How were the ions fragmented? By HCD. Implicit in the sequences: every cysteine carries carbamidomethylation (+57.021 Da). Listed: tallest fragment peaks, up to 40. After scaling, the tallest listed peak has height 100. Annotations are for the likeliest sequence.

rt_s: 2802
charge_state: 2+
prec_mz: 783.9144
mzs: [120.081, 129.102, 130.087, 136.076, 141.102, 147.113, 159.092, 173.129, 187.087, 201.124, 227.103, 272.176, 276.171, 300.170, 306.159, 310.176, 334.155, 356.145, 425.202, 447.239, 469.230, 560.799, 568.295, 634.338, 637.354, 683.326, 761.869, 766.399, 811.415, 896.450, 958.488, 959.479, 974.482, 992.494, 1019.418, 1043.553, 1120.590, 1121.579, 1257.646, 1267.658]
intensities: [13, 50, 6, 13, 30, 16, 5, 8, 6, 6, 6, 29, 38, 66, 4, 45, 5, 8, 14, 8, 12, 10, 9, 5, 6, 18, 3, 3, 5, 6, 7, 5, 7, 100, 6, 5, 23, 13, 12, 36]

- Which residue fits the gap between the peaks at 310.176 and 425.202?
  The gap comes to 115.026. The residue that fits is aspartate (D), residue mass 115.027.

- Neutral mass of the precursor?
  Applying (m/z − 1.00728) × 2 yields 1565.814 Da.

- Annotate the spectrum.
  147.113 [y(1) +K]; 310.176 [y(2) +Y]; 425.202 [y(3) +D]; 637.354 [y(5) +LV]; 766.399 [y(6) +E]; 992.494 [y(8) +PE]; 1120.590 [y(9) +K]; 560.799 [y(9)^2]; 1267.658 [y(10) +F]; 634.338 [y(10)^2]; 300.170 [b(2) +LW]; 447.239 [b(3) +F]; 1043.553 [b(8)]; 1257.646 [b(10) +VD]; 129.102 [y(1)-H2O]; 130.087 [y(1)-NH3]; 974.482 [y(8)-H2O]; 272.176 [a(2)]; 227.103 [PE internal]; 276.171 [FK internal]; 306.159 [WF-CO internal]; 334.155 [WF internal]; 356.145 [PEE internal]; 469.230 [PEEL internal]; 568.295 [PEELV internal]; 683.326 [PEELVD internal]; 120.081 [immonium F]; 136.076 [immonium Y]; 159.092 [immonium W]

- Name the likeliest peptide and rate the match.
  LWFKPEELVDYK
Assignment confidence: 99%
Lower-ranked matches: none close

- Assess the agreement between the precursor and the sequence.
  Expected m/z 783.9138; deviation +0.8 ppm.

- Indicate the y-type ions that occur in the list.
  y1, y2, y3, y5, y6, y8, y9 and y10.

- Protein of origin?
  Nucleoside diphosphate kinase B (NME2, P22392), residues 132 to 143.

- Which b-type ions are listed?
  b2, b3, b8 and b10.